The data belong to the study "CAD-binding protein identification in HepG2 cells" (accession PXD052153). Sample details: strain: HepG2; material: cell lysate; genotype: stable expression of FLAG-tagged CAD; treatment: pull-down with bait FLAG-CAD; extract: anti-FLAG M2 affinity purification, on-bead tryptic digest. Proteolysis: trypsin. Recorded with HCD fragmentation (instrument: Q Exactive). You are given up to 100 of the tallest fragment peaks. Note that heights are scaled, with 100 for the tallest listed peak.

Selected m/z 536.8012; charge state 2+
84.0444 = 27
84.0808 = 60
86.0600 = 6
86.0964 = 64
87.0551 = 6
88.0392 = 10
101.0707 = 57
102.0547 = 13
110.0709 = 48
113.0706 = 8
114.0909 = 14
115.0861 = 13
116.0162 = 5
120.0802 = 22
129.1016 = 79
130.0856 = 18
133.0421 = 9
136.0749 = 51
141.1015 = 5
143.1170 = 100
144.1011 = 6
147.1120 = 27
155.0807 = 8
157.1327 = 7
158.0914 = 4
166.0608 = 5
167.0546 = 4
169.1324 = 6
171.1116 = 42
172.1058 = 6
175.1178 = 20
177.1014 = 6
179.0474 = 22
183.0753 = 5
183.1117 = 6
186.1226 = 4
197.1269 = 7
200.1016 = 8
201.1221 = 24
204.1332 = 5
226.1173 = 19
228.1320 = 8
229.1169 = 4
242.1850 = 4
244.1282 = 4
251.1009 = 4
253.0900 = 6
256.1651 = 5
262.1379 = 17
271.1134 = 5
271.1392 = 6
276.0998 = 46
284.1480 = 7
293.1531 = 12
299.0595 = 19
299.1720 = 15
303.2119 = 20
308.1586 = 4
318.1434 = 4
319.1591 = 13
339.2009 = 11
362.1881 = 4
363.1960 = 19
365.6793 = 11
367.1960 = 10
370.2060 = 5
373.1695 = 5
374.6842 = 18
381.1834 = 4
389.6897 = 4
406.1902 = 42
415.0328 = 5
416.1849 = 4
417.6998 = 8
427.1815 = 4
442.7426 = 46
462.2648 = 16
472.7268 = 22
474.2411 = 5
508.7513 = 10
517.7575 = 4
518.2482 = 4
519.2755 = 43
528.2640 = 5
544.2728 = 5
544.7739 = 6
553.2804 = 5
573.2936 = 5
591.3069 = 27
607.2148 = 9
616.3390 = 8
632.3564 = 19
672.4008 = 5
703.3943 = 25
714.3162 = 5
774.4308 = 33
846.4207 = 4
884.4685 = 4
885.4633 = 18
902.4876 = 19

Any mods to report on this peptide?
No, there is none to report.

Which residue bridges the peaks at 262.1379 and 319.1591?
A residue mass of 57.0215, that of glycine (G), matches the observed gap of 57.0212.

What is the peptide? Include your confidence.
1. AVQAAILSGDK, 99%

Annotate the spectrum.
y1 (147.1120), y2 (262.1379), y3 (319.1591), y4 (406.1902), y5 (519.2755), y6 (632.3564), y7 (703.3943), y8 (774.4308), y9 (902.4876), b2 (171.1116), b3 (299.1720), b4 (370.2060), y1-H2O (129.1016), y1-NH3 (130.0856), y2-H2O (244.1282), y9-NH3 (885.4633), y9-H2O^2+ (442.7426), a2 (143.1170), int AAI (256.1651), int QAA (271.1392), int LSGD (373.1695), imm Q-NH3 (84.0444), imm K-NH3 (84.0808), imm L/I (86.0964), imm D (88.0392), imm Q (101.0707)

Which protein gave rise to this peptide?
Heat shock cognate 71 kDa protein (HSPA8, P11142), residues 374 to 384.

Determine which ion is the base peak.
Identity of m/z 143.1170: a2 - the first 2 residues (AV), charge 1+, minus CO.

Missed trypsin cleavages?
Zero.